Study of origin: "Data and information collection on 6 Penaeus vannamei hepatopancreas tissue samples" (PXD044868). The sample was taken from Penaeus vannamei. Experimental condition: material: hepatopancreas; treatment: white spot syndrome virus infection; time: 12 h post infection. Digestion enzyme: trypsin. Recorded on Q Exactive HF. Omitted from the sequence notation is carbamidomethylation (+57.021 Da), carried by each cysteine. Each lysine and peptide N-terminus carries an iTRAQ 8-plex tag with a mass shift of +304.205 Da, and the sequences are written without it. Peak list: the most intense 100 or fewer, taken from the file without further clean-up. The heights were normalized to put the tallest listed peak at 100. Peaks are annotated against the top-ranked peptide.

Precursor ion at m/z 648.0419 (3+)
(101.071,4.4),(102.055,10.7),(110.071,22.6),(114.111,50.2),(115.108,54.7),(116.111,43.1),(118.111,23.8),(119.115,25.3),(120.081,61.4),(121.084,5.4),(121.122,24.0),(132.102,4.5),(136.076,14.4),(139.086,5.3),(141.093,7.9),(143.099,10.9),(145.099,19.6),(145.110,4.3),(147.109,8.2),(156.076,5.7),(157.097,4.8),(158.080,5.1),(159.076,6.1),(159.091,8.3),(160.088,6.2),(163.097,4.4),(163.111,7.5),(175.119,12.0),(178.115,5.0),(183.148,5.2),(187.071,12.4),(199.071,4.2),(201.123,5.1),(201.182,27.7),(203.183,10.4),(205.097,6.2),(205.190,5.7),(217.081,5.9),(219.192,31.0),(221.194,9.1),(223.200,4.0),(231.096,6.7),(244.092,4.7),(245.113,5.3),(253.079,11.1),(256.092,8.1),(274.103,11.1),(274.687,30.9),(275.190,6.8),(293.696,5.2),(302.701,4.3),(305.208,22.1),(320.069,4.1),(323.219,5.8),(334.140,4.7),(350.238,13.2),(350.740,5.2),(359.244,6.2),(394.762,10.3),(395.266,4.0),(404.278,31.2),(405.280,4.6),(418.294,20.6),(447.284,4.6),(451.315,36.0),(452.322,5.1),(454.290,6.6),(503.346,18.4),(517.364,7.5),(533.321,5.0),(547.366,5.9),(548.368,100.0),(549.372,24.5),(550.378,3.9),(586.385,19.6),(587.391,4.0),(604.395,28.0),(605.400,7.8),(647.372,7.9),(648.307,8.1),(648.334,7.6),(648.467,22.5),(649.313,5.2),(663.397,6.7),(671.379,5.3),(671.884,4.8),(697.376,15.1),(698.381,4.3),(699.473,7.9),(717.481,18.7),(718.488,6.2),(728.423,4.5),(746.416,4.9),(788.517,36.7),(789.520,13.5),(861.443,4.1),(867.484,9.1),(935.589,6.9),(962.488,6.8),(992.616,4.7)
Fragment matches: 548.37 [y2]; 115.11 [reporter ion]; 114.11 [reporter ion]; 116.11 [reporter ion]; 788.52 [b5]; 451.32 [y1]; 404.28 [b1]; 274.69 [y2^2+]; 604.40 [b3]; 119.12 [reporter ion]; 549.37 [y2 13C]; 121.12 [reporter ion]; 118.11 [reporter ion]; 305.21 [intact tag]; 586.39 [b3-H2O]; 717.48 [b4]; 503.35 [b2]; 789.52 [b5 13C]; 274.10 [internal-GES]; 102.06 [E immonium]; 256.09 [internal-GES-H2O]; 699.47 [b4-H2O]; 605.40 [b3 13C]; 935.59 [b6]; 275.19 [y2^2+ 13C]; 663.40 [y3]; 718.49 [b4 13C]; 452.32 [y1 13C]; 334.14 [internal-FGE]; 992.62 [b7]; 405.28 [b1 13C]; 587.39 [b3-H2O 13C]; 550.38 [y2 13C2]
Candidate: VVTIAFGESADPK
Probability: 0.99
Molecular formula: C74[13C]14H144N20[15N]2O26
Theoretical neutral mass: 1941.1033 Da
Mass error: +0.3 ppm
Explained intensity: 54%
Taxon: Penaeus vannamei
Precursor neutral mass: 1941.104 Da
Stretches of unproven order: E8-A10